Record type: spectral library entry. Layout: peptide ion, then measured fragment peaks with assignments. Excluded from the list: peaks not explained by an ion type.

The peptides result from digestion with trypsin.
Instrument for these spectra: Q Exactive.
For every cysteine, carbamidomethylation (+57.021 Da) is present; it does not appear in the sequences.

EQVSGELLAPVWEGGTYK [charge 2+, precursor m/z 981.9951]
{136.0755, 4} [imm(Y)]
{147.1129, 2} [y1]
{169.1337, 2} [internal PV-28]
{187.0717, 2} [internal GE]
{187.1082, 3} [internal VS]
{197.1292, 2} [internal PV]
{240.0981, 21} [b2-18]
{241.0825, 3} [b2-17]
{243.1346, 3} [internal EL]
{258.1087, 21} [b2]
{274.1033, 8} [internal SGE]
{300.1560, 3} [internal GEL]
{310.1767, 2} [y2]
{339.1660, 9} [b3-18]
{357.1784, 3} [b3]
{373.1729, 3} [internal VSGE]
{383.2093, 2} [internal PVW]
{387.1874, 7} [internal SGEL]
{426.1992, 5} [b4-18]
{468.2447, 7} [y4]
{483.2211, 2} [b5-18]
{484.2038, 2} [b5-17]
{507.2584, 3} [y5-18]
{512.2531, 5} [internal PVWE]
{525.2672, 23} [y5]
{612.2633, 11} [b6-18]
{630.2747, 4} [b6]
{636.2977, 3} [y6-18]
{654.3109, 16} [y6]
{725.3524, 5} [b7-18]
{840.3891, 30} [y7]
{939.4586, 4} [y8]
{1018.4978, 7} [y9-18]
{1036.5100, 100} [y9]
{1089.5353, 5} [y10-18]
{1107.5469, 59} [y10]
{1220.6340, 28} [y11]
{1333.7141, 17} [y12]
{1462.7500, 2} [y13]
{1519.7787, 8} [y14]
{1606.8182, 6} [y15]
{1705.8741, 3} [y16]
How sure: 99%

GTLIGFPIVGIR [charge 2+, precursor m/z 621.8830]
{86.0968, 34} [imm(L/I)]
{120.0810, 4} [imm(F)]
{141.0658, 2} [b2-18]
{159.0767, 2} [b2]
{175.1188, 4} [y1]
{183.1496, 2} [internal PI-28]
{199.1806, 5} [internal LI-28]
{211.1442, 3} [internal PI]
{227.1755, 2} [internal LI]
{254.1501, 26} [b3-18]
{272.1606, 7} [b3]
{284.1972, 1} [internal LIG]
{302.1503, 2} [internal GFP]
{310.2130, 1} [internal PIV]
{328.1984, 1} [y3-17]
{345.2236, 3} [y3]
{367.2346, 2} [b4-18]
{415.2341, 1} [internal IGFP]
{427.2667, 3} [y4-17]
{444.2932, 4} [y4]
{557.3755, 2} [y5]
{571.3245, 2} [b6-18]
{637.4031, 3} [y6-17]
{654.4301, 55} [y6]
{801.4983, 16} [y7]
{841.4939, 2} [y8-17]
{858.5197, 100} [y8]
{971.6036, 25} [y9]
{1084.6876, 3} [y10]
How sure: 99%

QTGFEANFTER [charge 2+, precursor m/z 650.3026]
{101.0711, 10} [a1]
{102.0555, 4} [imm(E)]
{112.0874, 4} [imm(R-17)]
{120.0812, 100} [imm(F)]
{175.1190, 26} [y1]
{212.1034, 10} [b2-18]
{213.0872, 4} [b2-17]
{230.1140, 6} [b2]
{405.2104, 6} [y3]
{552.2795, 10} [y4]
{666.3228, 20} [y5]
{737.3568, 56} [y6]
{848.3911, 4} [y7-18]
{849.3813, 6} [y7-17]
{866.4001, 43} [y7]
{1013.4709, 12} [y8]
{1070.4921, 63} [y9]
{1171.5406, 5} [y10]
How sure: 99%